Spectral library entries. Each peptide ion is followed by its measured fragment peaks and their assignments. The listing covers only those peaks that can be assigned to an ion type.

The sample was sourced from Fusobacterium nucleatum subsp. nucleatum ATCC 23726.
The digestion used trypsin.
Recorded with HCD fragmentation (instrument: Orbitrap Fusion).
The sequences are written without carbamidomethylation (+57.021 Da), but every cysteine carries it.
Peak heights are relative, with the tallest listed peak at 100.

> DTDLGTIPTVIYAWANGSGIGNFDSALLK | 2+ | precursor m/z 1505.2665
171.113 11 int. LG
181.097 18 int. PT-H2O
183.149 13 int. IP-CO
186.088 15 int. AN
199.072 20 b2-H2O
199.108 20 int. PT
201.124 17 int. TV
211.144 16 int. IP
217.082 23 b2
229.119 23 int. DL
254.150 26 int. LGT-H2O
260.197 16 y2
272.161 16 int. LGT
280.166 28 int. PTV-H2O
286.141 10 int. DLG
298.177 35 int. PTV
312.156 10 int. TDL-H2O
314.099 35 b3-H2O
330.167 16 int. TDL
332.110 70 b3
373.282 12 y3
387.189 22 int. TDLG
411.261 26 int. IPTV
417.200 10 a4
444.320 13 y4
445.194 35 b4
484.206 10 b5-H2O
502.217 16 b5
531.352 27 y5
574.326 11 int. PTVIY
585.253 100 b6-H2O
603.264 28 b6
645.362 16 int. PTVIYA
646.375 15 y6
698.338 36 b7-H2O
716.346 11 b7
793.449 11 y7
964.512 34 y9
1134.616 15 y11
1278.673 20 y13
1392.717 13 y14
1393.718 14 y14 13C
1463.754 18 y15
Match confidence: very high, 99%

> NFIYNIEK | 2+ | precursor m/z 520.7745
102.055 7 immonium E
120.081 93 immonium F
129.102 26 y1-H2O
130.086 16 y1-NH3
136.076 38 immonium Y
147.113 32 y1
200.140 12 int. NI-CO
228.135 8 int. NI
234.124 100 a2
243.134 4 int. IE
245.092 10 b2-NH3
249.160 10 int. IY-CO
258.145 30 y2-H2O
262.119 37 b2
276.156 29 y2
277.156 14 int. IY
278.114 43 int. YN
358.177 4 b3-NH3
375.203 9 b3
389.240 18 y3
391.198 44 int. IYN
486.258 6 y4-NH3
503.283 19 y4
666.347 54 y5
779.431 24 y6
926.500 4 y7
Match confidence: very high, 99%

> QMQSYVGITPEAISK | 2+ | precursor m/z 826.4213
136.076 25 immonium Y
147.113 36 y1
232.112 20 a2
234.145 37 y2
242.096 22 b2-H2O
243.080 18 b2-NH3
260.107 28 b2
298.140 52 int. PEA
314.172 63 int. EAI
370.155 17 b3-H2O
371.139 40 b3-NH3
388.166 20 b3
399.188 19 int. TPEA
411.225 27 int. PEAI
418.267 26 y4
458.171 19 b4-NH3
644.363 100 y6
745.410 45 y7
915.516 62 y9
1014.584 36 y10
Match confidence: very high, 99%